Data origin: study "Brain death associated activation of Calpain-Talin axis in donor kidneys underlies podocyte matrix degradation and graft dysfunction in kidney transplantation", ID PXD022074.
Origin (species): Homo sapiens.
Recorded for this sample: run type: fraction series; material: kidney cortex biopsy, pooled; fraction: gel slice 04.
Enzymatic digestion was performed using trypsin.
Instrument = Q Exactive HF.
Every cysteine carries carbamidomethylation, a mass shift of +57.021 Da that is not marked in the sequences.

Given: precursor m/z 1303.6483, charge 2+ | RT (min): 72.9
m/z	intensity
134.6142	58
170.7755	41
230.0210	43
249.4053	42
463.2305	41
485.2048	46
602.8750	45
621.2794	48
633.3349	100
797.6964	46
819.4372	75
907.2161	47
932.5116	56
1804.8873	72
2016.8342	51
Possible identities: {"SVQESGTLPLMEECILSVGIGCVK": 0.60}
Precursor neutral mass: 2605.282 Da
Labelled peaks: y4 = 463.2305 | y6 = 633.3349 | y8 = 819.4372 | y9 = 932.5116 | y16 = 1804.8873